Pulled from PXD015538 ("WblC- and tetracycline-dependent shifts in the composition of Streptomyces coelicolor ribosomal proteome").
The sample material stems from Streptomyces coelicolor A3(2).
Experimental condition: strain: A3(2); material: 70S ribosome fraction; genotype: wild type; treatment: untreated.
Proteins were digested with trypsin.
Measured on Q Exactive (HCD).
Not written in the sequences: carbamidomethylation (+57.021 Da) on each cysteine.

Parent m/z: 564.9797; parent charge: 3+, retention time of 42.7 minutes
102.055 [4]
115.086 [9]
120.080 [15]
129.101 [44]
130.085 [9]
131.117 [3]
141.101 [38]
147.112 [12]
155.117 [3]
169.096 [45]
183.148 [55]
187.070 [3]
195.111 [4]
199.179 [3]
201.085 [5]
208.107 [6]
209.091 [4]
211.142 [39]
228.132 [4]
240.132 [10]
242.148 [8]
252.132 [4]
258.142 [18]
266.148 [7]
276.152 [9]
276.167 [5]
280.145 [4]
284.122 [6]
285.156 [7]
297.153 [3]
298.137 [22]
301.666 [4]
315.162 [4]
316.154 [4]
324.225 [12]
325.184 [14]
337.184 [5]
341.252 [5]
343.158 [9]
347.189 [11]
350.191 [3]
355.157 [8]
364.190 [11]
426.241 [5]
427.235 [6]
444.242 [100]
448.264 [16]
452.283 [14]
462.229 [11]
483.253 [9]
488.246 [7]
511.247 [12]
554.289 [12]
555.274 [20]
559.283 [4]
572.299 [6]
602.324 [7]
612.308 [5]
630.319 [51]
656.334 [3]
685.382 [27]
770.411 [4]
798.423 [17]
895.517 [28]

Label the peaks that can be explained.
  444.242 y4
  183.148 internal PL-28
  630.319 b6
  169.096 internal PA
  129.101 y1-18
  211.142 internal PL
  141.101 internal PA-28
  895.517 y8
  685.382 y6
  298.137 internal EPA
  555.274 y5-17
  258.142 y2-18
  448.264 y8(2+)
  120.080 immonium F
  452.283 internal PLLQ
  324.225 internal PLL
  147.112 y1
  554.289 y5-18
  347.189 y3
  364.190 b7(2+)
  462.229 b4
  240.132 internal APA
  130.085 y1-17
  276.152 y2
  242.148 internal LQ
  355.157 internal GEPA
  602.324 a6
  266.148 internal PAP
  284.122 internal GEP
  572.299 y5
  201.085 internal AE
  337.184 internal PAPA
  612.308 b6-18
  276.167 b2
  559.283 b5
  280.145 b5(2+)
  315.162 internal KGE
  102.055 immonium E
  187.070 internal GE
  297.153 internal QPA

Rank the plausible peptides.
FKGEPAPAPLLQPAEK (prob. 99%)

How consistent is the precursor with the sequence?
Since the calculated m/z is 564.9822, the error works out to -4.4 ppm.

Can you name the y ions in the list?
y1, y2, y3, y4, y5, y6 and y8.